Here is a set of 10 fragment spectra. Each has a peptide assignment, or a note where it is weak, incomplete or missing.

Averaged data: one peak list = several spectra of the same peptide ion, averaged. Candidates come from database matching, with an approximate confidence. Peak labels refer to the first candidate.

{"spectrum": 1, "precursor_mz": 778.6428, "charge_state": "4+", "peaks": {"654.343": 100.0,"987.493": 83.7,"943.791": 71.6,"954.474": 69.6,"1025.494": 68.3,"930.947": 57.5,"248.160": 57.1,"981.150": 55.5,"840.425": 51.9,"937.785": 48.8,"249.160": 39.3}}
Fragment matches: 248.160 y2; 654.343 y6; 840.425 y7; 954.474 y8; 1025.494 y9; 981.150 y26^3; 930.947 b17^2; 987.493 b18^2
Peptide: GLITEHVQ(deam)HTGSQRGEEILANWSTFATK
Confidence: very low, 30%
Alternatives: GLITEHVQHTGSQ(deam)RGEEILANWSTFATK (very low, 30%); GLITEHVQHTGSQR(cit)GEEILANWSTFATK (very low, 30%)
The fragments leave the site open.

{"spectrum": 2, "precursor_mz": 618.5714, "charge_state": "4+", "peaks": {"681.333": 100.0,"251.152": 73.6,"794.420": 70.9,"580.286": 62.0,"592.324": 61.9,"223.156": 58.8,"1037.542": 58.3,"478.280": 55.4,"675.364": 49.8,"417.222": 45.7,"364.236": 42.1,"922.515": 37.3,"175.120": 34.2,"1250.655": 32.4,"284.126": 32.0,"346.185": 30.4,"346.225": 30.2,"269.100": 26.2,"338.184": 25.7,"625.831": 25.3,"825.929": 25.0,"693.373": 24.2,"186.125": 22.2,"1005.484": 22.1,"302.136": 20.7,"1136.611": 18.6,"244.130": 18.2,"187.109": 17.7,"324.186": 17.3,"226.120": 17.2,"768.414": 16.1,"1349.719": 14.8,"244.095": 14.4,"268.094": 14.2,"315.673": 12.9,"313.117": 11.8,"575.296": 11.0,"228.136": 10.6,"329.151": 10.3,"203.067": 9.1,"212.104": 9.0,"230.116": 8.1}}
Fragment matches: 175.120 y1; 346.185 y3; 417.222 y4; 580.286 y5; 681.333 y6; 794.420 y7; 922.515 y8; 1037.542 y9; 1136.611 y10; 1250.655 y11; 625.831 y11^2; 1349.719 y12; 675.364 y12^2; 768.414 y14^2; 825.929 y15^2; 251.152 b2; 364.236 b3; 478.280 b4; 592.324 b5; 693.373 b6; 346.225 b3-18; 575.296 b5-17; 338.184 b6-18^2; 1005.484 b9-18; 223.156 a2; 187.109 internal SV; 203.067 internal DS; 212.104 internal TQ-18; 228.136 internal IN; 230.116 internal TQ; 244.095 internal QD; 244.130 internal DK; 284.126 internal DSV-18; 302.136 internal DSV; 329.151 internal NVD
Peptide: HIINNTQDSVVNVDKLTYAGNR
Confidence: high, 99%
Alternatives: none
Order not shown by the fragments: H1-I2, S9-V10, G20-N21

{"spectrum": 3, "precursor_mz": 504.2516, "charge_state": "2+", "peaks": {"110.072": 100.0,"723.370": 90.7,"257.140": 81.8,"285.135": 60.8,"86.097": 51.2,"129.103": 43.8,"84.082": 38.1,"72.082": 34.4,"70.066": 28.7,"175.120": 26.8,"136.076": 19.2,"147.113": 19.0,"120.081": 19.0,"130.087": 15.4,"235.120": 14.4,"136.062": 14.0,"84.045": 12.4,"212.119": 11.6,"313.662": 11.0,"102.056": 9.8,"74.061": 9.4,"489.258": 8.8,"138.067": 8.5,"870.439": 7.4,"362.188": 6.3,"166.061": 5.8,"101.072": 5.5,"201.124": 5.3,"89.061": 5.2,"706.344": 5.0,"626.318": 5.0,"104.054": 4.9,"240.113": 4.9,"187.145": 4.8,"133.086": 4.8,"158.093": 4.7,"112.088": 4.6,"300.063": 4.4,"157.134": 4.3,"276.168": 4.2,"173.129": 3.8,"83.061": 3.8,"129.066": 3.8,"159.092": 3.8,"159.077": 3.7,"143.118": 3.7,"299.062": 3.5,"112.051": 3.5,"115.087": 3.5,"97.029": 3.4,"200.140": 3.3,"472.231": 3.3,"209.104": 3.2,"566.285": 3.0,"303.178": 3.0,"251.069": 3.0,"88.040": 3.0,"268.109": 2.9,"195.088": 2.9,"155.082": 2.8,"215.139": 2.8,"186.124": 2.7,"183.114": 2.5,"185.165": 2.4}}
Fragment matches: 175.120 y1; 303.178 y3; 489.258 y4; 626.318 y5; 313.662 y5^2; 723.370 y6; 362.188 y6^2; 870.439 y7; 285.135 b2; 158.093 y1-17; 472.231 y4-17; 706.344 y6-17; 257.140 a2; 101.072 internal GA-28; 129.066 internal GA; 235.120 internal PH; 70.066 imm. P; 110.072 imm. H; 112.088 imm. R-17; 120.081 imm. F; 159.092 imm. W
Peptide: HFPHWGAR
Confidence: high, 99%
Alternatives: none
Order not shown by the fragments: G6-A7

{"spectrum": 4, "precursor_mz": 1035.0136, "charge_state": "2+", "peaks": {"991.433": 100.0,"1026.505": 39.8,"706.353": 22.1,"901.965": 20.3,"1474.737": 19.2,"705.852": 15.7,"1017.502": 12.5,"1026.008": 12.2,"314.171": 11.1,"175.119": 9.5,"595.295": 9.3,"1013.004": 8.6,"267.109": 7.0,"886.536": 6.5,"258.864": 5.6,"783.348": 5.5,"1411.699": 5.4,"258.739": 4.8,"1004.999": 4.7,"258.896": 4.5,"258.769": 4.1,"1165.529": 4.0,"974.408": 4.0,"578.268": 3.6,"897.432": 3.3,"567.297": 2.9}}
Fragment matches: 175.119 y1; 1165.529 y9; 1474.737 y12; 901.965 y15^2; 267.109 b2; 595.295 b5; 897.432 b15^2; 578.268 b5-17; 567.297 a5; 1026.008 prec-18^2; 1026.505 prec-17^2
Peptide: HEATRPLVFSSNYYQTR
Confidence: fairly high, 90%
Alternatives: none
Order not shown by the fragments: H1-E2, A3-R5, P6-V8, F9-Q15

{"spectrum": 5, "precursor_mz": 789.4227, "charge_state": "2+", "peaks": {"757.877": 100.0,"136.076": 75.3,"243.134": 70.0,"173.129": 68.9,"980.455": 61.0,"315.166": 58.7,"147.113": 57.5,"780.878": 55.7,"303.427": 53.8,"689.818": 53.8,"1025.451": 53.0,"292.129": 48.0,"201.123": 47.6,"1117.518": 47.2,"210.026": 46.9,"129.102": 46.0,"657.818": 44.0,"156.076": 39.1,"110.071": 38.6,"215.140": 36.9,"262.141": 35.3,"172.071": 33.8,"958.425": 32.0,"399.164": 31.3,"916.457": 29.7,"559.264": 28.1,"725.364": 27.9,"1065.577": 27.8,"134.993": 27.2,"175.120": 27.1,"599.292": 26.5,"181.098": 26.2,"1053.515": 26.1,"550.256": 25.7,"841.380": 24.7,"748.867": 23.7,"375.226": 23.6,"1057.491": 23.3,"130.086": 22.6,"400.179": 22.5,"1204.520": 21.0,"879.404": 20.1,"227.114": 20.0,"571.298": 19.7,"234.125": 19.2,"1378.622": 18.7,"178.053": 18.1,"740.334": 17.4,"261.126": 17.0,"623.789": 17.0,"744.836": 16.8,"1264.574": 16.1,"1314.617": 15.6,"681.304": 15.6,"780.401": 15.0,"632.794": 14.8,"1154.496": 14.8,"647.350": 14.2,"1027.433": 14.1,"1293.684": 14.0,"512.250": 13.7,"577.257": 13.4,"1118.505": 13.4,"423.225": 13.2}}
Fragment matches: 147.113 y1; 1065.577 y10; 1293.684 y12; 647.350 y12^2; 172.071 b2; 400.179 b4; 129.102 y1-18; 130.086 y1-17; 780.401 prec-18^2
Peptide: GNIDLSDSKSSTLLK
Confidence: fairly high, 90%
Alternatives: none
Order not shown by the fragments: G1-N2, S6-L14

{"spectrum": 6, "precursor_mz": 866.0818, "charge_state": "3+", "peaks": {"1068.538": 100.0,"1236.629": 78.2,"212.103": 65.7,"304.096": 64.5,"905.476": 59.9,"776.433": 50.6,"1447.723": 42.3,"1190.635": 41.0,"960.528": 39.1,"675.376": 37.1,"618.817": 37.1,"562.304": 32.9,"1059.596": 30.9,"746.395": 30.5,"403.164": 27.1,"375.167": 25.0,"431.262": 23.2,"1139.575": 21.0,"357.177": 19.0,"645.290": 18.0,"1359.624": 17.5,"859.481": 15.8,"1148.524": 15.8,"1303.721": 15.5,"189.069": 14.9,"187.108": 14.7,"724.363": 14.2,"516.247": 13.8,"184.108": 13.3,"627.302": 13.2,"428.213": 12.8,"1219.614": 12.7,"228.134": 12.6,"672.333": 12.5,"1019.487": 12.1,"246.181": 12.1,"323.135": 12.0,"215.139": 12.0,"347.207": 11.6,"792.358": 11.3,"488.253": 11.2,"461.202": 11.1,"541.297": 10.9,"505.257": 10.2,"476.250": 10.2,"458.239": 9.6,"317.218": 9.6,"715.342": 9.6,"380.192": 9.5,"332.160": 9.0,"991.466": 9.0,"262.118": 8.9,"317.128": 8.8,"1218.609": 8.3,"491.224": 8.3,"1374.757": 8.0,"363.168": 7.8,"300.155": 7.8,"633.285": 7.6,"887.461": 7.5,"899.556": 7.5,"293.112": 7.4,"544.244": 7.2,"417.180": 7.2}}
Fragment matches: 246.181 y2; 317.218 y3; 431.262 y4; 562.304 y5; 776.433 y7; 905.476 y8; 1068.538 y9; 1139.575 y10; 1236.629 y11; 618.817 y11^2; 189.069 b2; 304.096 b3; 403.164 b4; 516.247 b5; 645.290 b6; 792.358 b7; 1019.487 b10; 1148.524 b11; 887.461 y8-18; 1218.609 y11-18; 375.167 a4; 488.253 a5; 215.139 internal TL; 228.134 internal GGI; 262.118 internal FGG; 293.112 internal YE; 300.155 internal GIE; 317.128 internal MNA; 332.160 internal PAY; 357.177 internal GGIE; 461.202 internal PAYE; 544.244 internal PN(deam)PAY
Peptide: GMDVLEFGGIEPN(deam)PAYETLMNAVK
Confidence: high, 99%
Alternatives: none
Order not shown by the fragments: G1-M2, G8-I10, P12-N13, T18-L19, V23-K24

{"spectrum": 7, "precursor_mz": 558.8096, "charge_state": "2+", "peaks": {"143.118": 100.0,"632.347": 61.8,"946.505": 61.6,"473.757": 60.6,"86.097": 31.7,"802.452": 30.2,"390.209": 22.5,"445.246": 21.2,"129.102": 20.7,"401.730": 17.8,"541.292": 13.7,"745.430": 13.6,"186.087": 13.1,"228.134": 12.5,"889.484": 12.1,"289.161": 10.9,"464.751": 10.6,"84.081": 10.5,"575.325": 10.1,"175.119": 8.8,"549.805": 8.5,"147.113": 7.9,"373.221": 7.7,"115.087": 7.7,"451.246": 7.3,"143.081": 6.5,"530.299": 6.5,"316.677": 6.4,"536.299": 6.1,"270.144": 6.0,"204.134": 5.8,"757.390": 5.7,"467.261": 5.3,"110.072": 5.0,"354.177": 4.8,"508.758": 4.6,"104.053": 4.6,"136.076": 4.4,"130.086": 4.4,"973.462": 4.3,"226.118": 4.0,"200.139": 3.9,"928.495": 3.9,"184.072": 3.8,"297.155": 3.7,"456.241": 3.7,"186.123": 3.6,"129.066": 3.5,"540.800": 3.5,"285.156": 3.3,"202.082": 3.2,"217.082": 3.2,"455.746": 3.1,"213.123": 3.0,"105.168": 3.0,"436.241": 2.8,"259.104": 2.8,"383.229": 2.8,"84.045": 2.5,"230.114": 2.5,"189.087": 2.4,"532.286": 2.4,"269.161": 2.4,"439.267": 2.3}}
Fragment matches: 289.161 y3; 575.325 y6; 632.347 y7; 316.677 y7^2; 745.430 y8; 373.221 y8^2; 802.452 y9; 401.730 y9^2; 889.484 y10; 445.246 y10^2; 946.505 y11; 473.757 y11^2; 530.299 y12^2; 228.134 b3; 436.241 y10-18^2; 928.495 y11-18; 464.751 y11-18^2; 297.155 b4-18; 354.177 b5-18; 467.261 b6-18; 143.118 a2; 200.139 a3; 549.805 prec-18^2; 184.072 internal GSG-18; 186.123 internal GK; 202.082 internal GSG; 84.081 imm. K-17; 86.097 imm. L/I
Peptide: GIGSGLGKTGGRG
Confidence: high, 99%
Alternatives: none
Order not shown by the fragments: K8-G10, G11-G13

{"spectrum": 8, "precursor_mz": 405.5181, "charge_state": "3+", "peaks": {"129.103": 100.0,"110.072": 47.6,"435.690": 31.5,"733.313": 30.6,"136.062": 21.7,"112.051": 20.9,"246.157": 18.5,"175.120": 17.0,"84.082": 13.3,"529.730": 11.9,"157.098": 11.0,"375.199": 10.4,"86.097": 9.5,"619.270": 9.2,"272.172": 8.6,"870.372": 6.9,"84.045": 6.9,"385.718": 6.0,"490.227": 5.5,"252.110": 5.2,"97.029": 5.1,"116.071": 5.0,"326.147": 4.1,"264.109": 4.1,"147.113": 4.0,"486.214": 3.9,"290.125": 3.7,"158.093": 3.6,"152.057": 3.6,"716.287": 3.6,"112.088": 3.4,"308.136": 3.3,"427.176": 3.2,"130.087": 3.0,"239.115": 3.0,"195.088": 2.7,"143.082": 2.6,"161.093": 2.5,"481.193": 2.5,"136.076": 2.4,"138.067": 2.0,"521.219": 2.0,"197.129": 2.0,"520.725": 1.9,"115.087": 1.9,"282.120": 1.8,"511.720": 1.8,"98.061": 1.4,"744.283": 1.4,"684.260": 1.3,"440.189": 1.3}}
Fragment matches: 175.120 y1; 246.157 y2; 375.199 y3; 490.227 y4; 619.270 y5; 733.313 y6; 870.372 y7; 435.690 y7^2; 486.214 y8^2; 529.730 y9^2; 157.098 b2; 520.725 b10^2; 158.093 y1-17; 716.287 y6-17; 427.176 y7-17^2; 521.219 y9-17^2; 129.103 a2; 239.115 internal TH; 252.110 internal HN; 308.136 internal STH-18; 326.147 internal STH; 440.189 internal STHN; 84.045 imm. E-18; 110.072 imm. H; 112.088 imm. R-17
Peptide: GVSTHNEDEAR
Confidence: high, 99%
Alternatives: none
Order not shown by the fragments: G1-V2

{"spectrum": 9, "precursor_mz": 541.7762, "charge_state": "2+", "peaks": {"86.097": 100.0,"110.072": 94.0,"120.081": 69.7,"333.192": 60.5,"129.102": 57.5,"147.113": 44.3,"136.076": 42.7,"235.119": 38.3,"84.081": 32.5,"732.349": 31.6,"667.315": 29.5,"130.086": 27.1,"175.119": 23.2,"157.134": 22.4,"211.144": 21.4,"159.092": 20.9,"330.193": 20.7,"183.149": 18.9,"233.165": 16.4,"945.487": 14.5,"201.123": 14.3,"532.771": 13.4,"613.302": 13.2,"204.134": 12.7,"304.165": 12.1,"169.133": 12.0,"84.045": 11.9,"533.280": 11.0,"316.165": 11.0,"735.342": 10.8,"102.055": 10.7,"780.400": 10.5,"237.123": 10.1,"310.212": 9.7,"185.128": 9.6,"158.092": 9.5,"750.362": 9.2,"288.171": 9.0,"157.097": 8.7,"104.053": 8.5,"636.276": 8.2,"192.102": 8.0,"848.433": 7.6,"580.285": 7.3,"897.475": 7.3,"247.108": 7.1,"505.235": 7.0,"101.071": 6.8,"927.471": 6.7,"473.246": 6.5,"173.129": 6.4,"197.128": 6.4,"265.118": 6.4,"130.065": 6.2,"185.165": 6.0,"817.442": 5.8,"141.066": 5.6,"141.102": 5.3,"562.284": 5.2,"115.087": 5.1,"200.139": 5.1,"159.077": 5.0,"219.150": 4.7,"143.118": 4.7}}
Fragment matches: 147.113 y1; 333.192 y2; 505.235 y4; 636.276 y5; 735.342 y6; 848.433 y7; 945.487 y8; 473.246 y8^2; 235.119 b2; 750.362 b7; 129.102 y1-18; 130.086 y1-17; 316.165 y2-17; 330.193 b3-18; 732.349 b7-18; 532.771 prec-18^2; 183.149 internal PL-28; 211.144 internal PL; 310.212 internal PLV; 613.302 internal PLVMGN(deam); 84.081 imm. K-17; 86.097 imm. L/I; 104.053 imm. M; 110.072 imm. H; 159.092 imm. W; 533.280 prec-18^2 isotope
Peptide: HPLVMGN(deam)WK
Confidence: high, 99%
Alternatives: none
Order not shown by the fragments: G6-N7

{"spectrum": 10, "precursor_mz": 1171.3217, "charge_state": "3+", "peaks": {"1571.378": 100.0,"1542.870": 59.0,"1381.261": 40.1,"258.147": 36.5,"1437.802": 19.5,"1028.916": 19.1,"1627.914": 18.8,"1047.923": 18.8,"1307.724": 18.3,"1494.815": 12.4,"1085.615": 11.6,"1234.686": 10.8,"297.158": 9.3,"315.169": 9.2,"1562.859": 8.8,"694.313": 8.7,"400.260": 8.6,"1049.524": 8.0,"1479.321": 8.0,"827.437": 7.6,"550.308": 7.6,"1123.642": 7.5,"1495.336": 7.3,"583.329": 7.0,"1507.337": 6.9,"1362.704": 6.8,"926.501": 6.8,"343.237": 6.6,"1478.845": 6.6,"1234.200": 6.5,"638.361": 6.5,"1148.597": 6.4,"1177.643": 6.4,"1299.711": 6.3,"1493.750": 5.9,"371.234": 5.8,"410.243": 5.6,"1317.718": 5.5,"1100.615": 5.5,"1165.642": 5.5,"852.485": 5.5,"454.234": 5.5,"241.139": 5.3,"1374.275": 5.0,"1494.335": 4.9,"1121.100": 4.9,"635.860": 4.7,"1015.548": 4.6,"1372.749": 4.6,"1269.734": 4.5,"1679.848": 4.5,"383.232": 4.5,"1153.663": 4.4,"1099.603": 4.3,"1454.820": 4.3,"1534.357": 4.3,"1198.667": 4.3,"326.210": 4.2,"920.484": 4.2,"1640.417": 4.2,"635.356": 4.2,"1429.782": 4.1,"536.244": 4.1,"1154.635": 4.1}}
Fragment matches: 454.234 y4; 1121.100 y19^2; 1177.643 y20^2; 1234.200 y21^2; 1307.724 y22^2; 1381.261 y23^2; 1437.802 y24^2; 1494.335 y25^2; 1542.870 y26^2; 1571.378 y27^2; 1627.914 y28^2; 1085.615 y28^3; 258.147 b3; 371.234 b4; 1372.749 y23-17^2; 1534.357 y26-17^2; 1562.859 y27-17^2; 410.243 b5-18; 343.237 a4; 1165.642 prec-17^3; 1234.686 y21^2 isotope; 1494.815 y25^2 isotope; 1495.336 y25^2 2nd isotope
Peptide: GSLLGPLLFFILFNLVRLATRYYGVAYGYSK
Confidence: fairly high, 90%
Alternatives: none
Order not shown by the fragments: G1-L3, F13-Y27, G28-K31

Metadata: Organism(s): Escherichia coli. Fragmentation | HCD.